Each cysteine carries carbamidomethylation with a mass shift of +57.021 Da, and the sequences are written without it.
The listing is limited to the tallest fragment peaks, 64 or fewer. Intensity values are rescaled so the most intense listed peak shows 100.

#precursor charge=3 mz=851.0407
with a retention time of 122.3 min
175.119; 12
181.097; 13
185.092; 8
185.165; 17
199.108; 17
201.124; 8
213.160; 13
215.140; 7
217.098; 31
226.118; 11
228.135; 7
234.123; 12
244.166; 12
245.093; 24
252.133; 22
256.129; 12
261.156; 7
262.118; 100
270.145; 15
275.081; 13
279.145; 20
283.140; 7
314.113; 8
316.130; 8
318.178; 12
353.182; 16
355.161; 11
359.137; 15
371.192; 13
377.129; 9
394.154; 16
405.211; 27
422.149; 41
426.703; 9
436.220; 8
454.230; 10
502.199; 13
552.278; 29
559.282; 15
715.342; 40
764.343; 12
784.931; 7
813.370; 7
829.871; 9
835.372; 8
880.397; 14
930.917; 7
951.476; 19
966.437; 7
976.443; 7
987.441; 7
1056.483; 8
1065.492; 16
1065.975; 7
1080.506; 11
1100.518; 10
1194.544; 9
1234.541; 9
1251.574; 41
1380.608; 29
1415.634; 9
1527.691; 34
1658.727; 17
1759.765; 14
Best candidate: FNCPTATTMFEGNEVHYFSGNK (confidence 99%)
PTMs: only the fixed ones; Chemical formula: C112H159N29O36S2; Theoretical neutral mass: 2550.0944 Da; Share of listed intensity explained: 68%; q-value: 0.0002; Observed mass: 2550.100 Da; Stretches of unproven order: F1-N2, P4-T5, N21-K22
Fragment assignments: 181.097 = internal-PT-H2O | 199.108 = internal-PT | 234.123 = a2 | 245.093 = b2-NH3 | 252.133 = internal-PTA-H2O | 261.156 = y2 | 262.118 = b2 | 270.145 = internal-PTA | 275.081 = internal-NC | 318.178 = y3 | 359.137 = internal-CPT | 371.192 = internal-PTAT | 394.154 = a3 | 405.211 = y4 | 422.149 = b3 | 426.703 = y7^2 | 552.278 = y5 | 715.342 = y6 | 764.343 = y13^2 | 829.871 = y14^2 | 835.372 = y7-NH3 | 880.397 = y15^2 | 930.917 = y16^2 | 951.476 = y8 | 966.437 = y17^2 | 1056.483 = y19-H2O^2 | 1065.492 = y19^2 | 1080.506 = y9 | 1194.544 = y10 | 1234.541 = y11-NH3 | 1251.574 = y11 | 1380.608 = y12 | 1527.691 = y13 | 1658.727 = y14 | 1759.765 = y15

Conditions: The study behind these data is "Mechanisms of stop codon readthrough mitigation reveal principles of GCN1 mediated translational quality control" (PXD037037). Organisms in this study: Caenorhabditis elegans and Homo sapiens. Enzymatic digestion was performed using trypsin. Instrument: Q Exactive HF, HCD.